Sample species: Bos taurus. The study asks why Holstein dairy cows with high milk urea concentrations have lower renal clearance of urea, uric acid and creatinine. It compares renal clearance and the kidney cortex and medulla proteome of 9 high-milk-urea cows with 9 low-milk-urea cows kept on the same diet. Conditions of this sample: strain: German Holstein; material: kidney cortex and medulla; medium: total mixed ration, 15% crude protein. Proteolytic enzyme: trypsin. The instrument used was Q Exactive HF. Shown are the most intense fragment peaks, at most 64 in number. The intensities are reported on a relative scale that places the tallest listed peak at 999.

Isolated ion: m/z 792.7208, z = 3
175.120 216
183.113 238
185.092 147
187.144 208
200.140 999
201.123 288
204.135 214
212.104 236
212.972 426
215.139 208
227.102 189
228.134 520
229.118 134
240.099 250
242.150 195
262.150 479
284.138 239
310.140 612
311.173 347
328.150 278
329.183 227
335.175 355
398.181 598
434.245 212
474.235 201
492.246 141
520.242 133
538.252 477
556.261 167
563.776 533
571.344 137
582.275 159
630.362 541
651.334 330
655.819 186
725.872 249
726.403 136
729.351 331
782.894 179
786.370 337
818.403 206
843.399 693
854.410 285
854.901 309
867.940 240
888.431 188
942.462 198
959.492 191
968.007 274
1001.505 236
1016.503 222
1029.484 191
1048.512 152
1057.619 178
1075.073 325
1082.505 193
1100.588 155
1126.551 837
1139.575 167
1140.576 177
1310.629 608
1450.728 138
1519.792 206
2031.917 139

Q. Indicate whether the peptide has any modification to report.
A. No.

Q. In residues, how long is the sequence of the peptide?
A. Peptide length = 23 residues.

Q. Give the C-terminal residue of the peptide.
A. R, arginine.

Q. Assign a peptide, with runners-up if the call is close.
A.
1) DLPETIPWNPSPSVGGPGTPDSR, 99%

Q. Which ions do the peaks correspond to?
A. 175.120 (y1 +R) | 262.150 (y2 +S) | 474.235 (y4 +PD) | 729.351 (y7 +PGT) | 786.370 (y8 +G) | 843.399 (y9 +G) | 942.462 (y10 +V) | 1029.484 (y11 +S) | 1126.551 (y12 +P) | 563.776 (y12(2+)) | 1310.629 (y14 +PS) | 655.819 (y14(2+)) | 854.410 (y17(2+) +PWN) | 229.118 (b2 +DL) | 556.261 (b5 +PET) | 538.252 (b5-18) | 651.334 (b6-18) | 1048.512 (b9-18) | 201.123 (a2) | 212.104 (internal GGP) | 310.140 (internal PET-18) | 311.173 (internal VGGP) | 328.150 (internal PET) | 398.181 (internal PWN)
Likely also present: NITLSLVANPSHLEAADPVVMGK (3+), giving 204.135 (y2) | 228.134 (b2) | 329.183 (b3) | 335.175 (y3) | 434.245 (y4) | 630.362 (y6) | 1016.503 (y10) | 1450.728 (y14)